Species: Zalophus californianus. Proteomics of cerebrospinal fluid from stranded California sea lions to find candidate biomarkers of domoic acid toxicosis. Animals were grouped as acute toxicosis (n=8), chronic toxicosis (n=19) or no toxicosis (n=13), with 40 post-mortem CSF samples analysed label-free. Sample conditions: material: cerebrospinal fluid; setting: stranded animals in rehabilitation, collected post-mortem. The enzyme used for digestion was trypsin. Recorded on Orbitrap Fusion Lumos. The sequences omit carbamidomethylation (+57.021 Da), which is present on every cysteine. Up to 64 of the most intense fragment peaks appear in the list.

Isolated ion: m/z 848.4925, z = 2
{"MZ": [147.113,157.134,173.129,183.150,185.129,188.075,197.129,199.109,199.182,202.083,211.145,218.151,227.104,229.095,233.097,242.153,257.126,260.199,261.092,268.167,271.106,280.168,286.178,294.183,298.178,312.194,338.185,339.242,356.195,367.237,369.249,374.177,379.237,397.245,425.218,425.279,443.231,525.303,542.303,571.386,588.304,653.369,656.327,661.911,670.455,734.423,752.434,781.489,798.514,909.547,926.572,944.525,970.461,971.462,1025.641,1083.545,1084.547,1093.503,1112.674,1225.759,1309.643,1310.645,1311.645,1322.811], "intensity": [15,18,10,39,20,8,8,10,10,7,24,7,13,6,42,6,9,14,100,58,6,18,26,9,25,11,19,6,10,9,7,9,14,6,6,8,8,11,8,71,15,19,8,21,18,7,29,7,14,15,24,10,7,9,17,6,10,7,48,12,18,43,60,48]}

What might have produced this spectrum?
MEIPLSVQQVPTIIK (secure)

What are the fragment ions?
y1 (147.113), y2 (260.199), y5 (571.386), y6 (670.455), y7 (798.514), y8 (926.572), y9 (1025.641), y10 (1112.674), y11 (1225.759), y12 (1322.811), y12^2 (661.911), b2 (261.092), b3 (374.177), y7-NH3 (781.489), y8-NH3 (909.547), a2 (233.097), internal IP-CO (183.150), internal VP (197.129), internal PT (199.109), internal IP (211.145), internal QQ (257.126), internal PLS-H2O (280.168), internal PTI-H2O (294.183), internal PLS (298.178), internal PTI (312.194), internal VQQ (356.195), internal PLSV (397.245), internal PTII (425.279), internal PLSVQ (525.303), internal PLSVQQ (653.369)

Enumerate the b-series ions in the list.
b2 and b3.

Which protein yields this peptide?
Neural cell adhesion molecule L1-like protein (CHL1, A0A6J2CCV9), residues 25 to 39.

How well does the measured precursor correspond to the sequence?
Calc. m/z 848.4893, error +3.8 ppm.